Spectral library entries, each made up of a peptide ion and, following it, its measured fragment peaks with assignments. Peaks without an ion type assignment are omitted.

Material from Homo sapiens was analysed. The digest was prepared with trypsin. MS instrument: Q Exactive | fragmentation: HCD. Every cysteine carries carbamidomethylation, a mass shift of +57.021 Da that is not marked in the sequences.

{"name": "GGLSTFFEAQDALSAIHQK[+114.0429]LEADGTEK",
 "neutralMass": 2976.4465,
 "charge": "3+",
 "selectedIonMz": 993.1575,
 "MZ": [101.07, 110.07, 120.08, 129.10, 130.09, 143.12, 147.11, 171.11, 183.11, 185.13, 200.14, 201.12, 228.13, 244.09, 249.12, 258.15, 267.15, 277.12, 295.14, 315.13, 315.17, 416.22, 434.23, 549.25, 620.29, 685.34, 749.33, 820.92, 862.42, 912.98, 913.48, 970.49, 1026.01, 1070.04, 1070.55, 1134.56, 1208.09, 1208.60, 1232.61, 1369.67, 1482.76],
 "height": [20.1, 36.3, 100.0, 42.9, 25.7, 15.7, 20.2, 13.5, 12.3, 10.9, 11.2, 25.7, 35.0, 11.8, 17.6, 15.2, 10.8, 19.1, 11.4, 14.3, 18.8, 15.1, 45.8, 11.3, 12.1, 20.0, 11.7, 14.4, 13.0, 15.6, 19.2, 10.4, 14.2, 17.3, 27.7, 23.7, 17.9, 32.0, 12.9, 13.4, 11.0],
 "annotation": ["imm Q", "imm H", "imm F", "y1-H2O+", "y1-NH3+", "internal GL-CO", "y1+", "internal GL", "internal LS-H2O", "internal AL", "a3+", "internal LS", "b3+", "internal QD", "internal TF", "y2-H2O+", "internal FF-CO", "internal FE", "internal FF", "internal AQD", "b4+", "b5+", "y4+", "y5+", "y6+", "y11++", "y7+", "y14++", "y8+", "y16++", "y16++ isotope", "y17++", "y18-NH3++", "y19++", "y19++ isotope", "y20++", "y21++", "y21++ isotope", "y10+", "y11+", "y12+"]}
Reliability: 99%

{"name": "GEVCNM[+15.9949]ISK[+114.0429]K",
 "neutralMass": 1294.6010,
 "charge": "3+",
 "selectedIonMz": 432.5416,
 "MZ": [102.06, 129.10, 130.09, 133.04, 147.11, 159.08, 187.07, 286.14, 374.15, 389.25, 422.12, 476.28, 505.75, 521.19, 589.37, 736.40, 786.45, 850.45],
 "height": [23.1, 43.5, 29.5, 26.2, 44.7, 100.0, 82.9, 9.6, 7.7, 20.3, 11.8, 57.0, 7.2, 7.7, 23.4, 11.1, 11.8, 8.2],
 "annotation": ["imm E", "y1-H2O+", "y1-NH3+", "imm C(cam)", "y1+", "a2+", "b2+", "b3+", "internal VCN", "y2+", "internal CNM[+15.9949]", "y3+", "y7++", "internal VCNM[+15.9949]", "y4+", "y5+", "y6-CH4SO+", "y6+"]}
Reliability: 99%

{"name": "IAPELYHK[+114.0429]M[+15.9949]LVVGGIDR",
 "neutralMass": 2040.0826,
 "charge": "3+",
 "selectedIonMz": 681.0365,
 "MZ": [102.06, 110.07, 136.08, 157.13, 175.12, 185.13, 199.11, 227.10, 228.13, 301.13, 340.19, 460.25, 503.25, 517.27, 598.33, 616.34, 619.66, 620.00, 640.31, 645.87, 677.87, 715.41, 727.40, 759.40, 783.94, 815.94, 816.44, 828.50, 871.46, 880.46, 880.97, 896.99, 928.99, 975.54, 1153.67],
 "height": [5.4, 37.5, 23.9, 65.6, 54.4, 38.8, 32.0, 53.0, 8.1, 6.0, 18.3, 11.3, 5.6, 79.0, 9.6, 100.0, 19.6, 25.5, 10.5, 11.2, 13.0, 32.7, 9.1, 11.7, 8.0, 14.6, 17.0, 17.2, 6.6, 7.5, 12.8, 24.4, 19.2, 6.1, 6.9],
 "annotation": ["imm E", "imm H", "imm Y", "a2+", "y1+", "b2+", "internal PE-CO", "internal PE", "internal GGI", "internal YH", "internal PEL", "y4+", "internal PELY", "y5+", "y6-H2O+", "y6+", "y15+++", "y15+++ isotope", "internal PELYH", "y11-CH4SO++", "y11++", "y7+", "y12-CH4SO++", "y12++", "y13-CH4SO++", "y13++", "y13++ isotope", "y8+", "y14-H2O++", "y14++", "y14++ isotope", "y15-CH4SO++", "y15++", "y9+", "y10-CH4SO+"]}
Reliability: 99%

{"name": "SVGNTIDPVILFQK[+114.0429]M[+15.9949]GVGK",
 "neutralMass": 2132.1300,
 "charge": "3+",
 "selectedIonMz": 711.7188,
 "MZ": [101.07, 120.08, 129.10, 130.09, 147.11, 159.11, 169.13, 172.07, 187.11, 187.14, 197.13, 204.13, 215.14, 226.12, 229.12, 244.13, 255.11, 273.12, 310.21, 312.16, 360.22, 425.24, 507.26, 723.91, 749.40, 960.53, 1024.53, 1137.61],
 "height": [7.2, 46.0, 11.3, 8.5, 7.0, 100.0, 12.4, 5.0, 24.5, 6.0, 11.8, 13.6, 3.6, 4.6, 3.6, 5.4, 6.6, 12.0, 7.9, 11.2, 6.3, 6.8, 5.2, 5.6, 6.3, 4.6, 7.9, 7.7],
 "annotation": ["imm Q", "imm F", "y1-H2O+", "y1-NH3+", "y1+", "a2+", "internal PV-CO", "internal GN", "b2+", "internal TI-CO", "internal PV", "y2+", "internal TI", "b3-H2O+", "internal ID", "b3+", "internal GNT-H2O", "internal GNT", "internal PVI", "internal DPV", "y4+", "internal IDPV", "y5+", "y12++", "y6+", "y8-CH4SO+", "y8+", "y9+"]}
Reliability: 99%

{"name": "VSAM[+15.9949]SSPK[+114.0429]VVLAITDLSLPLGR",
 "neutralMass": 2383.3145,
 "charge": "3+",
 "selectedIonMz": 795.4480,
 "MZ": [157.13, 159.11, 169.10, 171.15, 175.12, 183.15, 185.13, 185.17, 187.11, 187.14, 199.14, 201.12, 211.14, 213.16, 215.14, 217.08, 219.08, 232.14, 240.13, 258.15, 284.20, 306.11, 330.17, 340.20, 393.15, 405.18, 425.25, 439.27, 442.28, 474.20, 492.21, 538.34, 555.36, 561.24, 579.25, 615.33, 642.40, 650.85, 651.42, 722.46, 755.48, 870.51, 918.44, 953.55, 971.56, 1017.51, 1084.64, 1116.57, 1155.68, 1268.76],
 "height": [14.1, 5.4, 8.5, 5.4, 13.1, 5.1, 16.7, 9.8, 8.7, 4.4, 7.4, 4.6, 5.1, 12.6, 6.4, 5.0, 6.3, 10.8, 16.7, 10.5, 8.0, 7.9, 8.3, 5.3, 5.8, 17.2, 20.1, 18.2, 100.0, 5.3, 5.1, 21.6, 38.8, 14.5, 11.1, 5.9, 78.9, 9.8, 13.7, 24.6, 63.5, 53.7, 5.0, 4.5, 79.4, 6.2, 27.9, 5.3, 23.4, 10.8],
 "annotation": ["internal LA-CO", "a2+", "b2-H2O+", "internal VV-CO", "y1+", "internal LP-CO", "internal LA", "internal VL-CO", "b2+", "internal IT-CO", "internal VV", "internal LS", "internal LP", "internal VL", "internal IT", "internal TD", "internal AM[+15.9949]", "y2+", "b3-H2O+", "b3+", "internal VLA", "internal SAM[+15.9949]", "internal ITD", "internal PK[+114.0429]", "internal SAM[+15.9949]S", "b4+", "y4-NH3+", "internal PK[+114.0429]V", "y4+", "b5-H2O+", "b5+", "y5-NH3+", "y5+", "b6-H2O+", "b6+", "b11++", "y6+", "b12++", "internal PK[+114.0429]VVL", "internal PK[+114.0429]VVLA", "y7+", "y8+", "b8+", "y9-H2O+", "y9+", "b9+", "y10+", "b10+", "y11+", "y12+"]}
Reliability: 99%